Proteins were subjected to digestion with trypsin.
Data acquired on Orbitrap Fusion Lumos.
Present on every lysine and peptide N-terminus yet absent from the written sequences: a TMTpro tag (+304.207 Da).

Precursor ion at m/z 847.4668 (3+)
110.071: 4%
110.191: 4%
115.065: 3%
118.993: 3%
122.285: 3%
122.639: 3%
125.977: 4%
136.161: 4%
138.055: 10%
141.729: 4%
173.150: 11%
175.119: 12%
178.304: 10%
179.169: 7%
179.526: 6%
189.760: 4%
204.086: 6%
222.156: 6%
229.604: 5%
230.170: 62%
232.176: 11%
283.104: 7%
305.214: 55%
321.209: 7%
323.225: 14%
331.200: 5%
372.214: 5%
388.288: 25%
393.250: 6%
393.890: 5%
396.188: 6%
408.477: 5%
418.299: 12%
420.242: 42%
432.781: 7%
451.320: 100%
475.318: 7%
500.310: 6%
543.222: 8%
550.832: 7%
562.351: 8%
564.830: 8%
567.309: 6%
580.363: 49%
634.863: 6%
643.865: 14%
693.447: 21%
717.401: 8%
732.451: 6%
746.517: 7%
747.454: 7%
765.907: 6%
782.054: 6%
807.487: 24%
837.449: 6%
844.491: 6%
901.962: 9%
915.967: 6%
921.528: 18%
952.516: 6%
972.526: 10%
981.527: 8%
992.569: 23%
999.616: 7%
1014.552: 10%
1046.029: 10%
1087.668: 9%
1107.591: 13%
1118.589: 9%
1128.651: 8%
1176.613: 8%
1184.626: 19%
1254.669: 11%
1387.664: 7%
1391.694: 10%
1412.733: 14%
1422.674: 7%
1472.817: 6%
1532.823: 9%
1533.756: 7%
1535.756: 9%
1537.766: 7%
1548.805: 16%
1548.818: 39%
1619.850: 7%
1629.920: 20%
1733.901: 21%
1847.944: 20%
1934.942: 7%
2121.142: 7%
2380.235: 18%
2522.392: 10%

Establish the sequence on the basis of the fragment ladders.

The neutral mass of the precursor (m/z 847.4668, 3+) is 2539.379 Da.

The y series goes from the C-terminus, and its starting value is water plus a proton (19.018):
y1 451.320: +432.302 = K(+304.21)
y2 580.363: +129.043 = E
y3 693.447: +113.084 = L/I
y4 807.487: +114.040 = N
y5 921.528: +114.041 = N
y6 992.569: +71.041 = A
y7 1107.591: +115.022 = D
y8 1254.669: +147.078 = F
y10 1412.733: +158.064 = a gap that could be A + S, or G + T
y(n) 2121.142: +708.409 = a gap of unknown composition
Final y -> MH+: 419.24 = D with the terminal +304.21

b ladder, starting at 1.007 for a proton, read from the N-terminus:
b1 420.242: +419.235 = D with the terminal +304.21
b2 567.309: +147.067 = F
b3 999.616: +432.307 = K(+304.21)
b4 1128.651: +129.035 = E
b(n) 1548.818: +420.167 = a gap of unknown composition
b(n) 1619.850: +71.032 = A
b(n) 1733.901: +114.051 = N
b(n) 1847.944: +114.043 = N
What remains between the final b ion and the whole peptide (MH+, less water)? 674.43 = a gap of unknown composition

These singly charged ions give only part of the sequence: DFKE<158.064>FDANNLEK. Mass does not tell L from I, so L stands for either.

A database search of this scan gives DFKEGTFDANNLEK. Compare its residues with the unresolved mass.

GT weighs 158.069, for the gap of 158.064.
The whole peptide comes to 2539.374 Da, against 2539.379 measured.

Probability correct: 99%
Annotated peaks: y1 451.320, tag ion 305.214, y2 580.363, b1 420.242, b8 1548.818, y4 807.487, y6 992.569, y3 693.447, b10 1733.901, b11 1847.944, y5 921.528, y10 1412.733, b6^2 643.865, y7 1107.591, y8 1254.669, b7^2 717.401, b4^2 564.830, y2-18 562.351, b4 1128.651, b3 999.616, y13 2121.142, b9 1619.850, b2 567.309, b8-18^2 765.907, b3^2 500.310, b11-17^2 915.967, b6-18^2 634.863